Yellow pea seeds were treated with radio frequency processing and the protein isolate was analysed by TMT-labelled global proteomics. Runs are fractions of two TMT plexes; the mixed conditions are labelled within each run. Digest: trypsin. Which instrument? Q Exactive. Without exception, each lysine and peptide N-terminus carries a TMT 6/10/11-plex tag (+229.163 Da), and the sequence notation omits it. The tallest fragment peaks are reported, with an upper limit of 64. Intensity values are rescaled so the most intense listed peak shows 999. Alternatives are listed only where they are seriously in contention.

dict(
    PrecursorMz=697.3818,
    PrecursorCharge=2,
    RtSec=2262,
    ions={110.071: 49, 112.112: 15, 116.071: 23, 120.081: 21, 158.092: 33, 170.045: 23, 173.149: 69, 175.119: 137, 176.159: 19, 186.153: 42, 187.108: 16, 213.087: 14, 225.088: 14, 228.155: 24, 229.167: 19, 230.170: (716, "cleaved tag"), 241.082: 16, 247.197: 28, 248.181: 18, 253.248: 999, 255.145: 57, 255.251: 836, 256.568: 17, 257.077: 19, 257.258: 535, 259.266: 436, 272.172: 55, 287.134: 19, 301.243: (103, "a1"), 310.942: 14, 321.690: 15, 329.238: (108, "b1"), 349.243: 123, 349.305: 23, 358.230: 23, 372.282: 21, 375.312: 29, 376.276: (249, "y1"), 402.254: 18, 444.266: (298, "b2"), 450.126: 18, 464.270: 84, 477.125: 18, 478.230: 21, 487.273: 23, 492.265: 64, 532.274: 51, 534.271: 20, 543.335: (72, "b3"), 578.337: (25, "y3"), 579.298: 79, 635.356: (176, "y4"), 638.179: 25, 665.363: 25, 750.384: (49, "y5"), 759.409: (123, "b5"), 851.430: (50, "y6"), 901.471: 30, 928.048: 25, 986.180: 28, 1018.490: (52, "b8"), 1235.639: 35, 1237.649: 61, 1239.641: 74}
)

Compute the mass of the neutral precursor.
That works out to 1392.749 Da: (m/z − 1.00728) × 2.

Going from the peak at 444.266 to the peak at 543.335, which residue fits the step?
Between the peaks lies a gap of 99.069, matching valine (V), for which the residue mass is 99.068.

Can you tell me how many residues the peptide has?
The peptide is 9 residues long.

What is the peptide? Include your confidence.
VDVTDGSDK
Probability: 99%